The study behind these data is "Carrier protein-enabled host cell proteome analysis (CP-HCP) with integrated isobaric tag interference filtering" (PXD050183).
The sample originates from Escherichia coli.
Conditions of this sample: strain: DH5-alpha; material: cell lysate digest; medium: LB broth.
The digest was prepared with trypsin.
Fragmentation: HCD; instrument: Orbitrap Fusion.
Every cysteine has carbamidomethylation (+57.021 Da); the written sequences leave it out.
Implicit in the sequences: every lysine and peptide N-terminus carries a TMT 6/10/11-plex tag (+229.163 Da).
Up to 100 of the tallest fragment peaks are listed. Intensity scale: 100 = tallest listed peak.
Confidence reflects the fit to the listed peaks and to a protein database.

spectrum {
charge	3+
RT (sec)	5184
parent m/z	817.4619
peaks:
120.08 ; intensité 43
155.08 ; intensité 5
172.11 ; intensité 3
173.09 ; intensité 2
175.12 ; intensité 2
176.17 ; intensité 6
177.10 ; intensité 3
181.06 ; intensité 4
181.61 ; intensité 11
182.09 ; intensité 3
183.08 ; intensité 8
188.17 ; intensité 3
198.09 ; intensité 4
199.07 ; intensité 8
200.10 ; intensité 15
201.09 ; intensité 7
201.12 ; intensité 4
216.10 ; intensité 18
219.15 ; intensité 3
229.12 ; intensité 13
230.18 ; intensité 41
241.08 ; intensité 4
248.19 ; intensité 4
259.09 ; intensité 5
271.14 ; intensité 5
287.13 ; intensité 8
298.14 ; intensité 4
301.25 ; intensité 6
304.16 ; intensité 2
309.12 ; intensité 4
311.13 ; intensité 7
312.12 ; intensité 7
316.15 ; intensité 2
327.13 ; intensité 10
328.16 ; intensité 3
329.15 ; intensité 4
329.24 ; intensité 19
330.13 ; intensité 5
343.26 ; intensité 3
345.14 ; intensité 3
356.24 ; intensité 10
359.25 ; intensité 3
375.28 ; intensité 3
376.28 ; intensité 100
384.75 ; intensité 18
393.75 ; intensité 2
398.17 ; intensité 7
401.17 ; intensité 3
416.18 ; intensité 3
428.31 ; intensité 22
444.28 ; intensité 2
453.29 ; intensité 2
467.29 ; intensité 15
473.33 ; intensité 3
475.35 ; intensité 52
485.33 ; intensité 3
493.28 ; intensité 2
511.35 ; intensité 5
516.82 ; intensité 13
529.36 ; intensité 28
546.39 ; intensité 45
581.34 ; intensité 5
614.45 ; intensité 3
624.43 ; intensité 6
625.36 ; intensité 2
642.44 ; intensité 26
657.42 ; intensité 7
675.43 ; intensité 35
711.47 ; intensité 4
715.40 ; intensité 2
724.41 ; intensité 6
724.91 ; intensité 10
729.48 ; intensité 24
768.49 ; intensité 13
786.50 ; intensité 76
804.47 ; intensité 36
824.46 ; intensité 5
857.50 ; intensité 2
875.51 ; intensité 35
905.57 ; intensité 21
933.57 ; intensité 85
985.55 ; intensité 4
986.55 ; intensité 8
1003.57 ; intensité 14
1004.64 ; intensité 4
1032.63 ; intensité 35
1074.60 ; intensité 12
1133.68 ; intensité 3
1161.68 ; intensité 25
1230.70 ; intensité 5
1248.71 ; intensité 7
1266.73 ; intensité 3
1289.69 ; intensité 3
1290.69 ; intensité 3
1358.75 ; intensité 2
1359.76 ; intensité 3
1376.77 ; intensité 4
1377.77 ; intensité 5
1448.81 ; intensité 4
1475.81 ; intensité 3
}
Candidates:
- VVTLSGFVESQAQAEEAVK (prob. 0.99)
Elemental formula: C103[13C]8H182N24[15N]2O35 | Monoisotopic mass: 2449.3470 Da | Matched intensity: 81% | Cleavages seen: 18 of 18 | Protein: Osmotically-inducible protein Y (osmY, P0AFH8) | Location: 86-104 | Organism: Escherichia coli | Observed mass: 2449.364 Da | Residues the ladder does not order: none
Fragment ions: {"120.08": "imm. F", "172.11": "QA-CO internal", "173.09": "AE-CO internal", "183.08": "AE-H2O internal", "198.09": "SQ-H2O internal", "200.10": "QA internal", "201.09": "AE internal", "201.12": "VT internal", "216.10": "SQ internal", "229.12": "VE internal", "241.08": "EE-H2O internal", "259.09": "EE internal", "271.14": "AQA internal", "287.13": "SQA internal", "298.14": "VES-H2O internal", "301.25": "a1", "311.13": "QAE-H2O internal", "312.12": "AEE-H2O internal", "316.15": "VES internal", "327.13": "ESQ-H2O internal", "328.16": "QAQ internal", "329.15": "QAE internal", "329.24": "b1", "330.13": "AEE internal", "345.14": "ESQ internal", "359.25": "y1-NH3", "376.28": "y1", "401.17": "AEEA internal", "428.31": "b2", "475.35": "y2", "493.28": "y7-H2O^2", "511.35": "b3-H2O", "529.36": "b3", "546.39": "y3", "614.45": "a4", "624.43": "b4-H2O", "642.44": "b4", "657.42": "y4-H2O", "675.43": "y4", "711.47": "b5-H2O", "729.48": "b5", "768.49": "b6-H2O", "786.50": "b6", "804.47": "y5", "857.50": "y6-H2O", "875.51": "y6", "905.57": "a7", "933.57": "b7", "985.55": "y7-H2O", "986.55": "y7-NH3", "1003.57": "y7", "1004.64": "a8", "1032.63": "b8", "1074.60": "y8", "1133.68": "a9", "1161.68": "b9", "1230.70": "b10-H2O", "1248.71": "b10", "1289.69": "y10", "1290.69": "y10+i", "1358.75": "b11-H2O", "1359.76": "b11-NH3", "1376.77": "b11", "1377.77": "b11+i"}